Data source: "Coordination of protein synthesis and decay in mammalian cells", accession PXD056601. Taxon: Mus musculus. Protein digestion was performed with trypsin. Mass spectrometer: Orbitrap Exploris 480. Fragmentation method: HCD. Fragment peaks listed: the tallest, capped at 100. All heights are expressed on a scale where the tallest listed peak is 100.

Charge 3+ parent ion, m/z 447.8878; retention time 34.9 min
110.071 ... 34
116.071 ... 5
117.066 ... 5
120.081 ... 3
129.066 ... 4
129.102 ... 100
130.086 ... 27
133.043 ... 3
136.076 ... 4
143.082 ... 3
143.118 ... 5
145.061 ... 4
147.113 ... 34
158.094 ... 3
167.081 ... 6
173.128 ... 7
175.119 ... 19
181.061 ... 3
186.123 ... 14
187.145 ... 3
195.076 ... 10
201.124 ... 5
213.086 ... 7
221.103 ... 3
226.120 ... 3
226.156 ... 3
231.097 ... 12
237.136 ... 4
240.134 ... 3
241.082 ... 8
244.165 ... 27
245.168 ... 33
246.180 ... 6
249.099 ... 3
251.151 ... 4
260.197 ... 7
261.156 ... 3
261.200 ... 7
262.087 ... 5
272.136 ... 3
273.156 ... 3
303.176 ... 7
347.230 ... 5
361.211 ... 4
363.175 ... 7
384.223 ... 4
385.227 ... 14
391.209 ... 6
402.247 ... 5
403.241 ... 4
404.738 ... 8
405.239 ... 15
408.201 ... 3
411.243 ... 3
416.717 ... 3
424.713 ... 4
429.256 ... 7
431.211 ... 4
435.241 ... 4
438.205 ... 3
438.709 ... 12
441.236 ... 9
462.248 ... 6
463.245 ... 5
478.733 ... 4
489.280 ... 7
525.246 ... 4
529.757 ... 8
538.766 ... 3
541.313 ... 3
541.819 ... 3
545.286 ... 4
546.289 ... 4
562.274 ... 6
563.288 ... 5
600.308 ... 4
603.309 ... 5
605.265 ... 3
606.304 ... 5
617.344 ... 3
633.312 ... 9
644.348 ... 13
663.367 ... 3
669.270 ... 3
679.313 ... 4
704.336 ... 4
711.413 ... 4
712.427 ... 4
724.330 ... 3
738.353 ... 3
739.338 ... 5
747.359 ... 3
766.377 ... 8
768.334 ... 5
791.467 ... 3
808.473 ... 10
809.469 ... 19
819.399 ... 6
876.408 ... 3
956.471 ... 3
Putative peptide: GSLQHSDQSVQR
Conf.: high, 99%
Mods: none
Error: -1.3 ppm
Intensity explained: 14%
Protein's organism: Mus musculus
Fragment annotation: {"175.119": "y1", "303.176": "y2", "402.247": "y3", "489.280": "y4", "617.344": "y5", "819.399": "y7", "478.733": "y8++", "145.061": "b2", "158.094": "y1-NH3", "600.308": "y5-NH3", "240.134": "b3-H2O", "117.066": "a2", "110.071": "imm H"}